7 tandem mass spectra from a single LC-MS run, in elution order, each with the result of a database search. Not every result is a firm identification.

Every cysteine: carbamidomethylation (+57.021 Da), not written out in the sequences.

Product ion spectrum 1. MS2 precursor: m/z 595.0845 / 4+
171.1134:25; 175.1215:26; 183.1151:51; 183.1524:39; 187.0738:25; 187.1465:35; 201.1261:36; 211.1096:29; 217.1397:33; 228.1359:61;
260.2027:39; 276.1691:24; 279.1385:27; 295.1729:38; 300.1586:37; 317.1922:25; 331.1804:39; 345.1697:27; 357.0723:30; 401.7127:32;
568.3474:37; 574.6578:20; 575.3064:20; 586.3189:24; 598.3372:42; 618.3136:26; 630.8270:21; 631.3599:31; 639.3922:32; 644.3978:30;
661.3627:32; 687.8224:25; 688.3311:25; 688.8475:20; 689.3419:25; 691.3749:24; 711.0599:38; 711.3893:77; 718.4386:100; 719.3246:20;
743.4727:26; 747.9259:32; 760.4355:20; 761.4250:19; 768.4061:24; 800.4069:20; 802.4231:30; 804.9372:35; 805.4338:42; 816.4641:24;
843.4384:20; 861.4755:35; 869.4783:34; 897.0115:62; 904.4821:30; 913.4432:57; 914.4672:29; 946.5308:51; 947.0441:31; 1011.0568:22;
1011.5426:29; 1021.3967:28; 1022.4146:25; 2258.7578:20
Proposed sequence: LNQEVALNLKEDHEVEVGVLK as its M+1 isotope
Posterior probability: 99%
Calculated mass: 2375.2696 Da; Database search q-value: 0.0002
Peaks accounted for:
171.1134:25 "?"; 175.1215:26 "?"; 183.1151:51 "?"; 183.1524:39 "?"; 187.0738:25 "?"; 187.1465:35 "?"; 201.1261:36 "?"; 211.1096:29 "b2-NH3+"; 217.1397:33 "?"; 228.1359:61 "b2+";
260.2027:39 "y2+"; 276.1691:24 "?"; 279.1385:27 "?"; 295.1729:38 "?"; 300.1586:37 "internal-EVA"; 317.1922:25 "?"; 331.1804:39 "?"; 345.1697:27 "?"; 357.0723:30 "?"; 401.7127:32 "?";
568.3474:37 "?"; 574.6578:20 "y15+++"; 575.3064:20 "?"; 586.3189:24 "?"; 598.3372:42 "y16+++"; 618.3136:26 "y11-H2O++"; 630.8270:21 "?"; 631.3599:31 "y17+++"; 639.3922:32 "?"; 644.3978:30 "y6+";
661.3627:32 "?"; 687.8224:25 "?"; 688.3311:25 "?"; 688.8475:20 "?"; 689.3419:25 "?"; 691.3749:24 "y12++"; 711.0599:38 "?"; 711.3893:77 "?"; 718.4386:100 "?"; 719.3246:20 "?";
743.4727:26 "y7+"; 747.9259:32 "y13++"; 760.4355:20 "?"; 761.4250:19 "?"; 768.4061:24 "?"; 800.4069:20 "?"; 802.4231:30 "?"; 804.9372:35 "y14++"; 805.4338:42 "y14++ iso1"; 816.4641:24 "?";
843.4384:20 "?"; 861.4755:35 "y15++"; 869.4783:34 "?"; 897.0115:62 "y16++"; 904.4821:30 "?"; 913.4432:57 "?"; 914.4672:29 "?"; 946.5308:51 "y17++"; 947.0441:31 "?"; 1011.0568:22 "y18++";
1011.5426:29 "?"; 1021.3967:28 "?"; 1022.4146:25 "?"; 2258.7578:20 "?"

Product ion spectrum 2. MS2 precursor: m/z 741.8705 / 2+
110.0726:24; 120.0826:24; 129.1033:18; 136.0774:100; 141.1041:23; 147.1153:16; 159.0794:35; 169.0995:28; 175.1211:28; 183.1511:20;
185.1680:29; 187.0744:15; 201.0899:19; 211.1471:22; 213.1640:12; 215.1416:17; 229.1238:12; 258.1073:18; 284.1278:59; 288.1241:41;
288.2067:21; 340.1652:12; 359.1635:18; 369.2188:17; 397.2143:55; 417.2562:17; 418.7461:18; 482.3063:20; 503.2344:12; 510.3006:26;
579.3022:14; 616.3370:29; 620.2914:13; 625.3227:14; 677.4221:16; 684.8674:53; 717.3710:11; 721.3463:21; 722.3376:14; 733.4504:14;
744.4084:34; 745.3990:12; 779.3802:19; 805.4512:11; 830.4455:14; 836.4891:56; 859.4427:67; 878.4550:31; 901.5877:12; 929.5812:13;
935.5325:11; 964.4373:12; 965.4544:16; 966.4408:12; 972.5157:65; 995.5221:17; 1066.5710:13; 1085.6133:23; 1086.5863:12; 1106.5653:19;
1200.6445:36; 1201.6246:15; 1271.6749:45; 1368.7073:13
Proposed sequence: TGEAETITTHYLF
Posterior probability: 45%
Alternatives: something unlisted (confidence 55%)
Peaks accounted for:
110.0726:24 "H immonium"; 120.0826:24 "F immonium"; 129.1033:18 "?"; 136.0774:100 "Y immonium"; 141.1041:23 "?"; 147.1153:16 "?"; 159.0794:35 "b2+"; 169.0995:28 "?"; 175.1211:28 "?"; 183.1511:20 "?";
185.1680:29 "?"; 187.0744:15 "?"; 201.0899:19 "?"; 211.1471:22 "?"; 213.1640:12 "?"; 215.1416:17 "?"; 229.1238:12 "?"; 258.1073:18 "?"; 284.1278:59 "?"; 288.1241:41 "b3+";
288.2067:21 "?"; 340.1652:12 "?"; 359.1635:18 "?"; 369.2188:17 "?"; 397.2143:55 "?"; 417.2562:17 "?"; 418.7461:18 "?"; 482.3063:20 "?"; 503.2344:12 "?"; 510.3006:26 "?";
579.3022:14 "y4+"; 616.3370:29 "?"; 620.2914:13 "?"; 625.3227:14 "?"; 677.4221:16 "?"; 684.8674:53 "?"; 717.3710:11 "?"; 721.3463:21 "?"; 722.3376:14 "?"; 733.4504:14 "?";
744.4084:34 "?"; 745.3990:12 "?"; 779.3802:19 "?"; 805.4512:11 "?"; 830.4455:14 "?"; 836.4891:56 "?"; 859.4427:67 "?"; 878.4550:31 "?"; 901.5877:12 "?"; 929.5812:13 "?";
935.5325:11 "?"; 964.4373:12 "?"; 965.4544:16 "?"; 966.4408:12 "?"; 972.5157:65 "?"; 995.5221:17 "y8+"; 1066.5710:13 "?"; 1085.6133:23 "?"; 1086.5863:12 "?"; 1106.5653:19 "y9-H2O+";
1200.6445:36 "?"; 1201.6246:15 "?"; 1271.6749:45 "?"; 1368.7073:13 "?"

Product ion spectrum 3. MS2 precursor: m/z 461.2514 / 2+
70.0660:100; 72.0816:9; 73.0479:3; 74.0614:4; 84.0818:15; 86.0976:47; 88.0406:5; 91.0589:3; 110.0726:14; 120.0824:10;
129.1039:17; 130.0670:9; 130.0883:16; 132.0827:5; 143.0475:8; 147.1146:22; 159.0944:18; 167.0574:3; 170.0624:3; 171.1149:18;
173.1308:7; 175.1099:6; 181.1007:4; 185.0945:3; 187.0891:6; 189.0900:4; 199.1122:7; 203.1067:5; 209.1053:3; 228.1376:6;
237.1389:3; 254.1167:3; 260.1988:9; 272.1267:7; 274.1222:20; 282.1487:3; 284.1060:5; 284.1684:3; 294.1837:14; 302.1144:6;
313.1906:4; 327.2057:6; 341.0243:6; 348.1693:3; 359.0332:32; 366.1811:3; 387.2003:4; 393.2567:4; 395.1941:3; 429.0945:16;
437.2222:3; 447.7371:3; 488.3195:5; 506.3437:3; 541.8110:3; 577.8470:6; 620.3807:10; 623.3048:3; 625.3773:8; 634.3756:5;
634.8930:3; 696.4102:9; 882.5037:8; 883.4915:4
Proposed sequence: DWLNVFK
Posterior probability: 35%
Alternatives: DWNLVFK (confidence 25%); something unlisted (confidence 40%)
Another sequence also explains some of the peaks.
Peaks accounted for, assuming the first:
70.0660:100 "?"; 72.0816:9 "V immonium"; 73.0479:3 "?"; 74.0614:4 "?"; 84.0818:15 "K-NH3 immonium"; 86.0976:47 "L/I immonium"; 88.0406:5 "a1+"; 91.0589:3 "?"; 110.0726:14 "?"; 120.0824:10 "F immonium";
129.1039:17 "y1-H2O+"; 130.0670:9 "?"; 130.0883:16 "y1-NH3+"; 132.0827:5 "?"; 143.0475:8 "?"; 147.1146:22 "y1+"; 159.0944:18 "W immonium"; 167.0574:3 "?"; 170.0624:3 "?"; 171.1149:18 "?";
173.1308:7 "?"; 175.1099:6 "?"; 181.1007:4 "?"; 185.0945:3 "?"; 187.0891:6 "?"; 189.0900:4 "?"; 199.1122:7 "?"; 203.1067:5 "?"; 209.1053:3 "?"; 228.1376:6 "?";
237.1389:3 "?"; 254.1167:3 "?"; 260.1988:9 "?"; 272.1267:7 "?"; 274.1222:20 "a2+"; 282.1487:3 "?"; 284.1060:5 "b2-H2O+"; 284.1684:3 "?"; 294.1837:14 "y2+"; 302.1144:6 "b2+";
313.1906:4 "?"; 327.2057:6 "internal-LNV"; 341.0243:6 "?"; 348.1693:3 "?"; 359.0332:32 "?"; 366.1811:3 "?"; 387.2003:4 "a3+"; 393.2567:4 "y3+"; 395.1941:3 "?"; 429.0945:16 "?";
437.2222:3 "?"; 447.7371:3 "?"; 488.3195:5 "?"; 506.3437:3 "?"; 541.8110:3 "?"; 577.8470:6 "?"; 620.3807:10 "y5+"; 623.3048:3 "?"; 625.3773:8 "?"; 634.3756:5 "?";
634.8930:3 "?"; 696.4102:9 "?"; 882.5037:8 "?"; 883.4915:4 "?"

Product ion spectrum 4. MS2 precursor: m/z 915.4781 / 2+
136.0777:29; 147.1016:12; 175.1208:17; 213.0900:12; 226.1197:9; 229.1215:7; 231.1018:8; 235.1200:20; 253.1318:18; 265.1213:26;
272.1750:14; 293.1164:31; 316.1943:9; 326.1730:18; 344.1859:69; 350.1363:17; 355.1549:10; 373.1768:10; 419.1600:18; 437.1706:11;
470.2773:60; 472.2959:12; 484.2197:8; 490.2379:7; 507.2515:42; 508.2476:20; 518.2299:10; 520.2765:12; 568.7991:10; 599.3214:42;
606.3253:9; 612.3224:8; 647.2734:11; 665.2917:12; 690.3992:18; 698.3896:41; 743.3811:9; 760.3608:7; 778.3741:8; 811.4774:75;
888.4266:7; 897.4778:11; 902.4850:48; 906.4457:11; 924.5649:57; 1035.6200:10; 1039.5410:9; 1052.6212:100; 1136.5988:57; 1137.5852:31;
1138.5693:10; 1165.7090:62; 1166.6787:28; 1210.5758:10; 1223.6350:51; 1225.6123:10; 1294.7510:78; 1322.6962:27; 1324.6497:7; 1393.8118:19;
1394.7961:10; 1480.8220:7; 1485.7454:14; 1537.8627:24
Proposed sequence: [+43.0058]-STLYVSPHPDAFPSLR
Posterior probability: 40%
Alternatives: something unlisted (confidence 60%)
Peaks accounted for:
136.0777:29 "Y immonium"; 147.1016:12 "?"; 175.1208:17 "y1+"; 213.0900:12 "?"; 226.1197:9 "?"; 229.1215:7 "?"; 231.1018:8 "?"; 235.1200:20 "?"; 253.1318:18 "?"; 265.1213:26 "?";
272.1750:14 "?"; 293.1164:31 "?"; 316.1943:9 "?"; 326.1730:18 "?"; 344.1859:69 "?"; 350.1363:17 "?"; 355.1549:10 "?"; 373.1768:10 "?"; 419.1600:18 "?"; 437.1706:11 "?";
470.2773:60 "?"; 472.2959:12 "y4+"; 484.2197:8 "?"; 490.2379:7 "b4-H2O+"; 507.2515:42 "?"; 508.2476:20 "b4+"; 518.2299:10 "?"; 520.2765:12 "y9++"; 568.7991:10 "y10++"; 599.3214:42 "?";
606.3253:9 "?"; 612.3224:8 "y11++"; 647.2734:11 "?"; 665.2917:12 "?"; 690.3992:18 "y6+"; 698.3896:41 "?"; 743.3811:9 "y13++"; 760.3608:7 "?"; 778.3741:8 "?"; 811.4774:75 "?";
888.4266:7 "?"; 897.4778:11 "?"; 902.4850:48 "y8+"; 906.4457:11 "?"; 924.5649:57 "?"; 1035.6200:10 "?"; 1039.5410:9 "y9+"; 1052.6212:100 "?"; 1136.5988:57 "y10+"; 1137.5852:31 "?";
1138.5693:10 "?"; 1165.7090:62 "?"; 1166.6787:28 "?"; 1210.5758:10 "?"; 1223.6350:51 "y11+"; 1225.6123:10 "?"; 1294.7510:78 "?"; 1322.6962:27 "y12+"; 1324.6497:7 "?"; 1393.8118:19 "?";
1394.7961:10 "?"; 1480.8220:7 "?"; 1485.7454:14 "y13+"; 1537.8627:24 "?"

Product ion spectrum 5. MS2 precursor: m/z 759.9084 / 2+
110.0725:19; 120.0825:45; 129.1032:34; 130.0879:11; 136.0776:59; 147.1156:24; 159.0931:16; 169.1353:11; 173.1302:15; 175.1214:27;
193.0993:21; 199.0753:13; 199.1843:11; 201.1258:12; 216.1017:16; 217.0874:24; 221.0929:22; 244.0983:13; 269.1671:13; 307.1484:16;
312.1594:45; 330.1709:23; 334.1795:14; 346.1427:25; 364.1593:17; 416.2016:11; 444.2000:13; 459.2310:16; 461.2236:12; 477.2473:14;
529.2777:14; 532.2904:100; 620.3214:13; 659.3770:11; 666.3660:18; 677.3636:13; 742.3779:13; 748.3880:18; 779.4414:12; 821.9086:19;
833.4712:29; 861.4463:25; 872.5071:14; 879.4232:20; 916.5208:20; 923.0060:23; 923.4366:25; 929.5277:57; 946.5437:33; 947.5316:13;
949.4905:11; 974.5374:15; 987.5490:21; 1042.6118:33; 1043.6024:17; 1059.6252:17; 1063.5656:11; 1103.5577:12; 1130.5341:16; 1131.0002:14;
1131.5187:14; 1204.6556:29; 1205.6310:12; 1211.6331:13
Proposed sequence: AGSVTELIQAAEAMK
Posterior probability: 55%
Alternatives: something unlisted (confidence 45%)
Peaks accounted for:
110.0725:19 "?"; 120.0825:45 "?"; 129.1032:34 "y1-H2O+"; 130.0879:11 "y1-NH3+"; 136.0776:59 "?"; 147.1156:24 "y1+"; 159.0931:16 "?"; 169.1353:11 "?"; 173.1302:15 "?"; 175.1214:27 "?";
193.0993:21 "?"; 199.0753:13 "?"; 199.1843:11 "?"; 201.1258:12 "?"; 216.1017:16 "b3+"; 217.0874:24 "?"; 221.0929:22 "?"; 244.0983:13 "?"; 269.1671:13 "?"; 307.1484:16 "?";
312.1594:45 "?"; 330.1709:23 "?"; 334.1795:14 "?"; 346.1427:25 "?"; 364.1593:17 "?"; 416.2016:11 "?"; 444.2000:13 "?"; 459.2310:16 "?"; 461.2236:12 "?"; 477.2473:14 "?";
529.2777:14 "?"; 532.2904:100 "?"; 620.3214:13 "?"; 659.3770:11 "?"; 666.3660:18 "?"; 677.3636:13 "?"; 742.3779:13 "?"; 748.3880:18 "?"; 779.4414:12 "?"; 821.9086:19 "?";
833.4712:29 "?"; 861.4463:25 "y8+"; 872.5071:14 "?"; 879.4232:20 "?"; 916.5208:20 "?"; 923.0060:23 "?"; 923.4366:25 "?"; 929.5277:57 "?"; 946.5437:33 "?"; 947.5316:13 "?";
949.4905:11 "?"; 974.5374:15 "y9+"; 987.5490:21 "?"; 1042.6118:33 "?"; 1043.6024:17 "?"; 1059.6252:17 "?"; 1063.5656:11 "?"; 1103.5577:12 "y10+"; 1130.5341:16 "?"; 1131.0002:14 "?";
1131.5187:14 "?"; 1204.6556:29 "?"; 1205.6310:12 "?"; 1211.6331:13 "?"

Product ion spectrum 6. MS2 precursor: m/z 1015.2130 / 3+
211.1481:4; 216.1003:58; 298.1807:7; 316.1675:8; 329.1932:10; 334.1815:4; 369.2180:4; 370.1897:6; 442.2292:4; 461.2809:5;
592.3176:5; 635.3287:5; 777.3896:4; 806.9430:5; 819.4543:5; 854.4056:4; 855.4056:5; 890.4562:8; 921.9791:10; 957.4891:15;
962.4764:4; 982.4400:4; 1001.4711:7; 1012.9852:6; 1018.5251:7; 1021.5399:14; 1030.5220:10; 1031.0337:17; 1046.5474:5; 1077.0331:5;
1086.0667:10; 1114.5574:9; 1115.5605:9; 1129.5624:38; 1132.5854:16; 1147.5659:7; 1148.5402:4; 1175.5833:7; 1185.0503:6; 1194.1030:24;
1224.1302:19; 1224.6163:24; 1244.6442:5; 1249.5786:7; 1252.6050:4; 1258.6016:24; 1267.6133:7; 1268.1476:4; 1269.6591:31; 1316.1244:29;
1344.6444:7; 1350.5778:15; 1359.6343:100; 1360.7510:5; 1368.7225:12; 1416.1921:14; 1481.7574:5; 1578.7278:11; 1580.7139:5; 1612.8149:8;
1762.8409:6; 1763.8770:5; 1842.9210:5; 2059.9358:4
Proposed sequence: VVTPLSPPTN[+0.9840]LHLEANPDTGVLTVSWER
Posterior probability: 65%
Alternatives: something unlisted (confidence 35%)
Peaks accounted for:
211.1481:4 "?"; 216.1003:58 "?"; 298.1807:7 "?"; 316.1675:8 "?"; 329.1932:10 "?"; 334.1815:4 "?"; 369.2180:4 "?"; 370.1897:6 "?"; 442.2292:4 "?"; 461.2809:5 "?";
592.3176:5 "?"; 635.3287:5 "?"; 777.3896:4 "y6+"; 806.9430:5 "?"; 819.4543:5 "?"; 854.4056:4 "?"; 855.4056:5 "?"; 890.4562:8 "y7+"; 921.9791:10 "?"; 957.4891:15 "?";
962.4764:4 "y17++"; 982.4400:4 "?"; 1001.4711:7 "?"; 1012.9852:6 "?"; 1018.5251:7 "?"; 1021.5399:14 "?"; 1030.5220:10 "?"; 1031.0337:17 "?"; 1046.5474:5 "y9+"; 1077.0331:5 "?";
1086.0667:10 "?"; 1114.5574:9 "?"; 1115.5605:9 "?"; 1129.5624:38 "?"; 1132.5854:16 "?"; 1147.5659:7 "?"; 1148.5402:4 "?"; 1175.5833:7 "y21++"; 1185.0503:6 "?"; 1194.1030:24 "?";
1224.1302:19 "y22++"; 1224.6163:24 "?"; 1244.6442:5 "y11-H2O+"; 1249.5786:7 "?"; 1252.6050:4 "?"; 1258.6016:24 "y23-H2O++"; 1267.6133:7 "y23++"; 1268.1476:4 "?"; 1269.6591:31 "?"; 1316.1244:29 "?";
1344.6444:7 "?"; 1350.5778:15 "?"; 1359.6343:100 "?"; 1360.7510:5 "?"; 1368.7225:12 "?"; 1416.1921:14 "?"; 1481.7574:5 "?"; 1578.7278:11 "?"; 1580.7139:5 "?"; 1612.8149:8 "?";
1762.8409:6 "?"; 1763.8770:5 "?"; 1842.9210:5 "?"; 2059.9358:4 "?"

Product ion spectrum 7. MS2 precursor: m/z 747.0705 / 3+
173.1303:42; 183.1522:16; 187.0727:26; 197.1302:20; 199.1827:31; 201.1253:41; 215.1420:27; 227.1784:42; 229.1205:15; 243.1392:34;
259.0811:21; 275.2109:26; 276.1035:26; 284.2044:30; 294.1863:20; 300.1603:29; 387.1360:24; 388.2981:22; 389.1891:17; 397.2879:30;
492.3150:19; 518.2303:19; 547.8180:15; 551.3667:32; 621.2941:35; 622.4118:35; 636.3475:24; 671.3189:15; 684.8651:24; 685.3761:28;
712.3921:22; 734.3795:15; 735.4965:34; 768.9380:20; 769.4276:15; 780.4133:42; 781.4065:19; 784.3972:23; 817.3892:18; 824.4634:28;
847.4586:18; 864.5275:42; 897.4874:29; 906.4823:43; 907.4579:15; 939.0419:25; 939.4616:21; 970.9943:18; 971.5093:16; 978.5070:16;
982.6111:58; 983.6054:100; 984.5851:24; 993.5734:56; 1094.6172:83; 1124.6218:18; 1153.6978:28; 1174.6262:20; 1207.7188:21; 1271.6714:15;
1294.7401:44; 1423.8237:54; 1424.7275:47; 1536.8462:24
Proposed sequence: SINELSQVPPPVMLLPDDFK
Posterior probability: 90%
Calculated mass: 2238.1606 Da; Precursor mass error: +13.0 ppm; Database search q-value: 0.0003
Peaks accounted for:
173.1303:42 "a2+"; 183.1522:16 "?"; 187.0727:26 "?"; 197.1302:20 "?"; 199.1827:31 "?"; 201.1253:41 "b2+"; 215.1420:27 "?"; 227.1784:42 "?"; 229.1205:15 "?"; 243.1392:34 "?";
259.0811:21 "?"; 275.2109:26 "?"; 276.1035:26 "?"; 284.2044:30 "?"; 294.1863:20 "y2+"; 300.1603:29 "?"; 387.1360:24 "?"; 388.2981:22 "?"; 389.1891:17 "?"; 397.2879:30 "?";
492.3150:19 "?"; 518.2303:19 "?"; 547.8180:15 "?"; 551.3667:32 "?"; 621.2941:35 "y5+"; 622.4118:35 "?"; 636.3475:24 "y11++"; 671.3189:15 "?"; 684.8651:24 "y12++"; 685.3761:28 "?";
712.3921:22 "?"; 734.3795:15 "y6+"; 735.4965:34 "?"; 768.9380:20 "?"; 769.4276:15 "?"; 780.4133:42 "?"; 781.4065:19 "?"; 784.3972:23 "?"; 817.3892:18 "?"; 824.4634:28 "?";
847.4586:18 "y7+"; 864.5275:42 "?"; 897.4874:29 "?"; 906.4823:43 "?"; 907.4579:15 "?"; 939.0419:25 "?"; 939.4616:21 "?"; 970.9943:18 "?"; 971.5093:16 "?"; 978.5070:16 "y8+";
982.6111:58 "?"; 983.6054:100 "?"; 984.5851:24 "?"; 993.5734:56 "?"; 1094.6172:83 "?"; 1124.6218:18 "?"; 1153.6978:28 "?"; 1174.6262:20 "y10+"; 1207.7188:21 "?"; 1271.6714:15 "y11+";
1294.7401:44 "?"; 1423.8237:54 "?"; 1424.7275:47 "?"; 1536.8462:24 "?"

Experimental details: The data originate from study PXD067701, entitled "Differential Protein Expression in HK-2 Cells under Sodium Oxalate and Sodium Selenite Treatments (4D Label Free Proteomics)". This one is from Homo sapiens. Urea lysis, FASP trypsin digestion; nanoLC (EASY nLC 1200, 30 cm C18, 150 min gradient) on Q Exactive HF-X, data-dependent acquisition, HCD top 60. Recorded for this sample: strain: HK-2; material: cells; treatment: sodium oxalate. The proteins underwent trypsin digestion. Ion dissociation was performed by HCD.